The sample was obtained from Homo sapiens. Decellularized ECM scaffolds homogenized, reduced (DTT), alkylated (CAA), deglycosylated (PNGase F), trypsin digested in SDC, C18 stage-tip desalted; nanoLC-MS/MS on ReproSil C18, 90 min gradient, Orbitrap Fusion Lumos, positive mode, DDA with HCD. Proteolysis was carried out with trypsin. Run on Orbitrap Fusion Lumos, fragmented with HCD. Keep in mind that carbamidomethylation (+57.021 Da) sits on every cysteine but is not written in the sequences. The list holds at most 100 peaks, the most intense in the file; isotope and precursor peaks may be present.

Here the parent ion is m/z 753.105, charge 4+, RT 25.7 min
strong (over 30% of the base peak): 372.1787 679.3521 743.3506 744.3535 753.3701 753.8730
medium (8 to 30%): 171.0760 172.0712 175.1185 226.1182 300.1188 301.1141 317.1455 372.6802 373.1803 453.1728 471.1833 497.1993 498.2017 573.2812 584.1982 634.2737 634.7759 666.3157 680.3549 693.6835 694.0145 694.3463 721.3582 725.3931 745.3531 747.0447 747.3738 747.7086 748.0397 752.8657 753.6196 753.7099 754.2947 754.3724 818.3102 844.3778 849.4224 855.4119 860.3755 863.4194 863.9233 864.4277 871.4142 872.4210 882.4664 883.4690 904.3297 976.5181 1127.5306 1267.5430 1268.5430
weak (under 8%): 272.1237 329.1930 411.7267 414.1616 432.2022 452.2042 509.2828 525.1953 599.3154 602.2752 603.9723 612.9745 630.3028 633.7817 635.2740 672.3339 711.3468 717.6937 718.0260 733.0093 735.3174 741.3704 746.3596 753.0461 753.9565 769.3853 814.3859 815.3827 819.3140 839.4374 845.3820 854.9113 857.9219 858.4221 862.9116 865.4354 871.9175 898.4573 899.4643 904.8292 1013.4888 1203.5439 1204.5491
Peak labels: 175.1185 -> y1 +R, 329.1930 -> y3 +GP, 573.2812 -> y5 +PM[Oxidation], 630.3028 -> y6 +G, 743.3506 -> y7 +P[Oxidation], 372.1787 -> y7^2, 814.3859 -> y8 +A, 871.4142 -> y9 +G, 172.0712 -> b2 +NG, 301.1141 -> b3 +E, 844.3778 -> b9, 1127.5306 -> b12 +P[Oxidation]GL, 863.4194 -> b18^2, 509.2828 -> y5-CH4SO, 679.3521 -> y7-CH4SO, 1267.5430 -> y13-NH3, 633.7817 -> y13-H2O^2, 634.2737 -> y13-NH3^2, 854.9113 -> b18-NH3^2, 300.1188 -> internal P[Oxidation]GE, 414.1616 -> internal P[Oxidation]GEN, 471.1833 -> internal P[Oxidation]GENG, 372.6802 -> y7^2 iso1, 373.1803 -> y7^2 iso2, 634.7759 -> y13-NH3^2 iso1, 635.2740 -> y13-NH3^2 iso2, 680.3549 -> y7-CH4SO iso1, 744.3535 -> y7 iso1, 745.3531 -> y7 iso2, 746.3596 -> y7 iso3, 815.3827 -> y8 iso1, 845.3820 -> b9 iso1, 855.4119 -> b18-NH3^2 iso1, 863.9233 -> b18^2 iso1, 864.4277 -> b18^2 iso2, 872.4210 -> y9 iso1, 1268.5430 -> y13-NH3 iso1
Possible identities:
* NGEKGETGAP[Oxidation]GLKGENGLP[Oxidation]GENGAP[Oxidation]GPM[Oxidation]GPR, very weak, 20%
* NGEKGETGAP[Oxidation]GLKGENGLP[Oxidation]GENGAP[Oxidation]GP[Oxidation]MGPR, very weak, 15%
Precursor neutral mass: 3008.391 Da